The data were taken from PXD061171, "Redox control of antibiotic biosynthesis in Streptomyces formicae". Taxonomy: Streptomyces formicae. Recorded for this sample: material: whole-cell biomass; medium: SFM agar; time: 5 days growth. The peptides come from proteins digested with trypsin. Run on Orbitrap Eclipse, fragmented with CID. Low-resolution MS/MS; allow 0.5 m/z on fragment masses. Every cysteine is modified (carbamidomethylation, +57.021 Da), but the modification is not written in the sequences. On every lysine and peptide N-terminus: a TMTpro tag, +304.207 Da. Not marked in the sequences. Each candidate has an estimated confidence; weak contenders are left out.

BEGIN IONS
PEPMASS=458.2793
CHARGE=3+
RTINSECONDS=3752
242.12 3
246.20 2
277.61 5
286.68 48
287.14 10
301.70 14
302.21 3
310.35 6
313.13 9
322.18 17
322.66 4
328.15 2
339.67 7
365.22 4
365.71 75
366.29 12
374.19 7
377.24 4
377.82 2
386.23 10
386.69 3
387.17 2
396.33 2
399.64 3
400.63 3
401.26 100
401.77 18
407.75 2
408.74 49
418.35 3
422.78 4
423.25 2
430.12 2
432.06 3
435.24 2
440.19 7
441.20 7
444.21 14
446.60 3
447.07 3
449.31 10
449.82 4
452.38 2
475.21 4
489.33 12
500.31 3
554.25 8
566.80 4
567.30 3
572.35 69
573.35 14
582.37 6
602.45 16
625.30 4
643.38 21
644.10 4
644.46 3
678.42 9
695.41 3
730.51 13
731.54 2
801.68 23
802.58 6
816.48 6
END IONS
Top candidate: LALQAPTGAAR (0.99)
PTMs: only the fixed ones
Formula: C54[13C]7H106N16[15N]2O17
Calculated mass: 1371.8159 Da
Share of listed intensity explained: 54%
Protein match: TraB protein (KY5_2571, A0A291Q7A6)
Residues: 146-156
Species: Streptomyces formicae
Observed mass: 1371.816 Da
Order taken from the database: G8-A9, A10-R11
Peak identities: b(5)^2 at 401.26, y(6) at 572.35, y(6)^2 at 286.68, b(5) at 801.68, y(7) at 643.38, y(7)^2 at 322.18, b(3) at 602.45, y(6) iso1 at 573.35, b(3)^2 at 301.70, b(4) at 730.51, b(2) at 489.33, y(8)^2 at 386.23, y(4) at 374.19, b(5) iso1 at 802.58, y(5) at 475.21, b(6)^2 at 449.82, b(7)^2 at 500.31, b(1) at 418.35, y(2) at 246.20, b(4) iso1 at 731.54